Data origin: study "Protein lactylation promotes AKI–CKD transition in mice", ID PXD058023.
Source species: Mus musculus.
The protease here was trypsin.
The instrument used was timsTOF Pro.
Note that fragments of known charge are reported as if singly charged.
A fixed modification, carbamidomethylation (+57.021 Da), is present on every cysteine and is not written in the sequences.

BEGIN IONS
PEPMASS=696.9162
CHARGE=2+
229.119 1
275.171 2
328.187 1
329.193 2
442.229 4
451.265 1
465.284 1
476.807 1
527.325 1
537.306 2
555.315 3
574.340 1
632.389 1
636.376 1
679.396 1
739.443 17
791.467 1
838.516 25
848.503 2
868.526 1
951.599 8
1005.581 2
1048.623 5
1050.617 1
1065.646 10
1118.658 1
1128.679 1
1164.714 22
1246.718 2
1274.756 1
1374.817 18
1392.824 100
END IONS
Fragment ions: 229.119 (b2) | 275.171 (y2) | 328.187 (b3) | 442.229 (b4) | 451.265 (internal VK(+86.04)H) | 465.284 (internal K(+86.04)HL) | 537.306 (b5-H2O) | 555.315 (b5) | 574.340 (y9-NH3++) | 632.389 (y10++) | 636.376 (b6-H2O) | 739.443 (y5) | 838.516 (y6) | 868.526 (b7) | 951.599 (y7) | 1005.581 (b8) | 1048.623 (y8-NH3) | 1065.646 (y8) | 1118.658 (b9) | 1164.714 (y9) | 1246.718 (b10) | 1392.824 (p)
Ranked matches:
* EVVNIVK(+86.04)HLQK - 0.90
Mods: hydroxyisobutyrylation on K7 | Formula: C63H109N17O18 | Monoisotopic mass: 1391.8136 Da | Mass error: +3.0 ppm | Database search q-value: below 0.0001 | Protein's organism: Mus musculus | Stretches of unproven order: none